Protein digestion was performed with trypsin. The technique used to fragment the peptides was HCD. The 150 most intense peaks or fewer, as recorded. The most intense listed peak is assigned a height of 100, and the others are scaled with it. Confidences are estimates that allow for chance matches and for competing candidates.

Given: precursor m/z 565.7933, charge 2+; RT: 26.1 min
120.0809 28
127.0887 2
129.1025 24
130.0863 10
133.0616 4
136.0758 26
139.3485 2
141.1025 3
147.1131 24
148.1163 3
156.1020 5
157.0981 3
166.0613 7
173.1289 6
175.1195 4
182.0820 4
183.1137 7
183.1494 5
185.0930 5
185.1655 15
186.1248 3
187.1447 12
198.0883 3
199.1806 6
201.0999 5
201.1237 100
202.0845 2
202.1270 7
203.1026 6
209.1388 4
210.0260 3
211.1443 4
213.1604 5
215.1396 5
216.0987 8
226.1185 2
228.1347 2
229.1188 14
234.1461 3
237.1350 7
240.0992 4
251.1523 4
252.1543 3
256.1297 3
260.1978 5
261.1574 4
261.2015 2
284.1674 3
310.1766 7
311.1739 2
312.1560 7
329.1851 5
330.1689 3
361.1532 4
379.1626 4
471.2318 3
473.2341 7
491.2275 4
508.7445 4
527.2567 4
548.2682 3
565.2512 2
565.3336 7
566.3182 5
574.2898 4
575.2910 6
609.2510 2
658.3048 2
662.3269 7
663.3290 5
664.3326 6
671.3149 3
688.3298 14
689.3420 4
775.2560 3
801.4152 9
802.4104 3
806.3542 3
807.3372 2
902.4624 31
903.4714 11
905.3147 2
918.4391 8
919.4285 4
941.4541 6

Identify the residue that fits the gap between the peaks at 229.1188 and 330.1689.
Delta = 101.0501; match: threonine (T) (residue mass 101.0477).

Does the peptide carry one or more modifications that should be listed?
No modification to report.

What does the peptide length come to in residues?
9 residues.

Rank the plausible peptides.
DITINTYYK - high

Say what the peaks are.
129.1025 → y1-H2O
130.0863 → y1-NH3
136.0758 → imm. Y
147.1131 → y1
148.1163 → y1+i
187.1447 → int IT-CO
198.0883 → int NT-H2O
201.1237 → a2
202.1270 → a2+i
215.1396 → int IT
216.0987 → int NT
228.1347 → int IN
229.1188 → b2
310.1766 → y2
311.1739 → int TIN-H2O
312.1560 → b3-H2O
329.1851 → int TIN
330.1689 → b3
361.1532 → int NTY-H2O
379.1626 → int NTY
574.2898 → y4
688.3298 → y5
801.4152 → y6
902.4624 → y7
903.4714 → y7+i

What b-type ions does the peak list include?
b2 and b3.